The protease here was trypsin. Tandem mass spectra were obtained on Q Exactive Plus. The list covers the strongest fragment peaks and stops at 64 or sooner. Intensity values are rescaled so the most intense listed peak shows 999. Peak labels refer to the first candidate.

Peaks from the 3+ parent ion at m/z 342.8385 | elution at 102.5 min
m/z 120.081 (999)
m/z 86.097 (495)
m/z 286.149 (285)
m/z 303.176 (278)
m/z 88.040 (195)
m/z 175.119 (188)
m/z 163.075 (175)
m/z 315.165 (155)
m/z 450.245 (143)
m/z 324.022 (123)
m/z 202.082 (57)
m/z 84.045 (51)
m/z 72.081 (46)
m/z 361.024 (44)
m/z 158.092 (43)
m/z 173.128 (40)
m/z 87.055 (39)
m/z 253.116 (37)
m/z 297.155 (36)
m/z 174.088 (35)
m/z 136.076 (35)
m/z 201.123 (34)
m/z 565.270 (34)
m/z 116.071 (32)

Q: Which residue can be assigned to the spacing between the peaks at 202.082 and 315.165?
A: It works out to 113.083, which fits leucine or isoleucine (L/I) (residue mass 113.084).

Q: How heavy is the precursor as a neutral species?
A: 1025.494 Da, the result of (m/z minus 1.00728) times 3.

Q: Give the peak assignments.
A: 175.12 y1, 303.18 y2, 450.25 y3, 565.27 y4, 202.08 b2, 315.17 b3, 158.09 y1-NH3, 286.15 y2-NH3, 297.16 b3-H2O, 87.06 a1, 174.09 a2, 173.13 SL-CO internal, 201.12 SL internal, 84.05 immonium Q-NH3, 86.10 immonium L/I, 88.04 immonium D, 120.08 immonium F

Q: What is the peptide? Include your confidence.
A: NSLFDFQR - 0.99

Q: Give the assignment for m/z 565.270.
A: m/z 565.270, ion y4, the last 4 residues (DFQR), charge 1+.

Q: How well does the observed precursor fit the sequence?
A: Error +0.6 ppm vs. calculated m/z 342.8383.

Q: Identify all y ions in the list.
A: y1, y2, y3 and y4.